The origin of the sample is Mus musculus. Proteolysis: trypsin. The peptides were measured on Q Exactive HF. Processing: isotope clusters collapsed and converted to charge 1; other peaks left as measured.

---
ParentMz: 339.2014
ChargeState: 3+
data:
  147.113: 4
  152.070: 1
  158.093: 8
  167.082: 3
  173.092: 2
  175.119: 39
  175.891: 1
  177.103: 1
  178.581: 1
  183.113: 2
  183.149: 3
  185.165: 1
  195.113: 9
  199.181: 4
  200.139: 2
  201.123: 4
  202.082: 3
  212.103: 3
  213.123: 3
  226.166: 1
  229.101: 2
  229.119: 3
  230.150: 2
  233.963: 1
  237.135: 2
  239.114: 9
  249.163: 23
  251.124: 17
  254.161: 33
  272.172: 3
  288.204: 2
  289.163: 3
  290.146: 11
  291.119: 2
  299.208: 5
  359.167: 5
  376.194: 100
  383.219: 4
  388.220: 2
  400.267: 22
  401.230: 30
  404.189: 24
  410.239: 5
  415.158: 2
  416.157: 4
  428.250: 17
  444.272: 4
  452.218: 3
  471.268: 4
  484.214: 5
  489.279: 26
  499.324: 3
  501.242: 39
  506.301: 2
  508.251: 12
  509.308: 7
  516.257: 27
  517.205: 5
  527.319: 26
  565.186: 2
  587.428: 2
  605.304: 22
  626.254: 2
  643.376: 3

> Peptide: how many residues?
A total of 9 residues.

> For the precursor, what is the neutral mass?
By the relation M = (m/z − 1.00728) × 3, M is 1014.582 Da.

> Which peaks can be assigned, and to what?
y3 (376.19), y1 (175.12), y4 (489.28), b5 (527.32), b4 (428.25), y1-NH3 (158.09), b5-H2O (509.31), b3 (299.21), y3-NH3 (359.17), b4-H2O (410.24), y4-H2O (471.27), a5 (499.32), y2 (289.16), b2 (200.14), b2-NH3 (183.11)

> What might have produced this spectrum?
KAVEVISNR (confidence 99%)

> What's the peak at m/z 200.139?
The ion at m/z 200.139 is b2, corresponding to the first 2 residues (KA), charge 1+.